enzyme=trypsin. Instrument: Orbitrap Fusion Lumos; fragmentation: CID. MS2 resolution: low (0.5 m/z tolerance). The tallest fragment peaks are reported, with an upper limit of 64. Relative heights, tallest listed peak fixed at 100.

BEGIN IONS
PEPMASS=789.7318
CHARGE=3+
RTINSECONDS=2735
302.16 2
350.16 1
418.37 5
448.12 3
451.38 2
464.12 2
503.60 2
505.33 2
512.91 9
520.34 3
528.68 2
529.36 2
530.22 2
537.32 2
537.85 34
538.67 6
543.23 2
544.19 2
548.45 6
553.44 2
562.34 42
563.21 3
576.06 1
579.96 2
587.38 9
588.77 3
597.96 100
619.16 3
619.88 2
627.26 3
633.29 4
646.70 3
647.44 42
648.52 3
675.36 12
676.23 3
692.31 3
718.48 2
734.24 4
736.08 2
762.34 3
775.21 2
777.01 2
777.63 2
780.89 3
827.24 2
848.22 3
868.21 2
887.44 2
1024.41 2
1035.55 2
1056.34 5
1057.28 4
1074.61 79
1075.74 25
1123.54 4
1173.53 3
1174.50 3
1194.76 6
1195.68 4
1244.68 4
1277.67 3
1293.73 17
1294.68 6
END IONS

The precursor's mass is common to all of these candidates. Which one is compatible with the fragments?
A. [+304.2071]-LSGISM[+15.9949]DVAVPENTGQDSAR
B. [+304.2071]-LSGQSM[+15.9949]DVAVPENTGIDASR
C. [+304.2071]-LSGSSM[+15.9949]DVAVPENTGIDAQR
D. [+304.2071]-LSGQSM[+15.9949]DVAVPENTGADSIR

It's A: [+304.2071]-LSGISM[+15.9949]DVAVPENTGQDSAR. b and y ions matched to peaks: 19 for A, 7 for B, 5 for C and 6 for D.

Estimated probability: 99%
Fragment annotation:
y4: 448.12
y6: 633.29
y7: 734.24
y10: 1074.61
y10(2+): 537.85
y11: 1173.53
y11(2+): 587.38
y12: 1244.68
b1: 418.37
b2: 505.33
b3: 562.34
b4: 675.36
b5: 762.34
b7: 1024.41
b7(2+): 512.91
b8: 1123.54
b9: 1194.76
b9(2+): 597.96
b10: 1293.73
b10(2+): 647.44
b3 isotope: 563.21
b4 isotope: 676.23
y10 isotope: 1075.74
b9 isotope: 1195.68
b10 isotope: 1294.68